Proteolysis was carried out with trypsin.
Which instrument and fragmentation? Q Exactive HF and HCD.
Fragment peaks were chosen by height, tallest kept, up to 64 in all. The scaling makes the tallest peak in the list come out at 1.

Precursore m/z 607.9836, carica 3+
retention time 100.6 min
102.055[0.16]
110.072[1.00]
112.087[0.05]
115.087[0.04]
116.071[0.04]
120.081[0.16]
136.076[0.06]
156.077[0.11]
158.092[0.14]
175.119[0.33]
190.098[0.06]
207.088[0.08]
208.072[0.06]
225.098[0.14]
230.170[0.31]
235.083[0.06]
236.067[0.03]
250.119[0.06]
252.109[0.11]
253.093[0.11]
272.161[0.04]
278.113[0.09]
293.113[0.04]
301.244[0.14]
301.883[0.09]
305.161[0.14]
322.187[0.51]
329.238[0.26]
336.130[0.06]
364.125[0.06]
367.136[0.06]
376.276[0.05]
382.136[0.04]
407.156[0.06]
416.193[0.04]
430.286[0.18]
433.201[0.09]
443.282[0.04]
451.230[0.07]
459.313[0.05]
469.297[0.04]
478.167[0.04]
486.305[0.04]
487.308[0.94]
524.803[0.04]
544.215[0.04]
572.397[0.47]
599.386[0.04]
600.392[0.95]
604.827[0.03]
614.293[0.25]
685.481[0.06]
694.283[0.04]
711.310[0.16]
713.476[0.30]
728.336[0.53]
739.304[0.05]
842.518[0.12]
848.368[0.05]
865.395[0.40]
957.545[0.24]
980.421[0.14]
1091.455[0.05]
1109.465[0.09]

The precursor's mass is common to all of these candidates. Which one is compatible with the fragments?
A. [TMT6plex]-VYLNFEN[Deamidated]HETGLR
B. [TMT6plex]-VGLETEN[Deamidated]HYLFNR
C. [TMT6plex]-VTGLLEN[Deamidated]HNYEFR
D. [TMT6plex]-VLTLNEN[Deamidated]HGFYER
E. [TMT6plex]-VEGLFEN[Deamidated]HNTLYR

Answer: C, [TMT6plex]-VTGLLEN[Deamidated]HNYEFR. Match counts for b and y ions: 2 for A, 2 for B, 17 for C, 4 for D and 2 for E.

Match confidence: 99%
Fragment matches: imm. H at 110.072 | b4 at 600.392 | b3 at 487.308 | y5 at 728.336 | y2 at 322.187 | a4 at 572.397 | y6 at 865.395 | y1 at 175.119 | whole tag at 230.170 | b5 at 713.476 | b1 at 329.238 | y4 at 614.293 | b7 at 957.545 | b2 at 430.286 | imm. F at 120.081 | y5-NH3 at 711.310 | imm. E at 102.055 | a1 at 301.244 | y7 at 980.421 | internal N[Deamidated]H-CO at 225.098 | y2-NH3 at 305.161 | y1-NH3 at 158.092 | b6 at 842.518 | internal HN at 252.109 | internal N[Deamidated]H at 253.093 | y6^2 at 433.201 | y8 at 1109.465 | internal NY at 278.113 | y3 at 451.230 | internal NY-CO at 250.119 | a5 at 685.481 | imm. Y at 136.076 | internal NYE at 407.156 | internal N[Deamidated]HN at 367.136 | internal EN[Deamidated]H-H2O at 364.125 | a3 at 459.313 | y8-H2O at 1091.455 | imm. R-NH3 at 112.087 | y6-NH3 at 848.368 | b3-H2O at 469.297 | internal HNYE at 544.215 | internal EN[Deamidated]H at 382.136 | internal YE at 293.113 | internal TGL at 272.161 | b9^2 at 604.827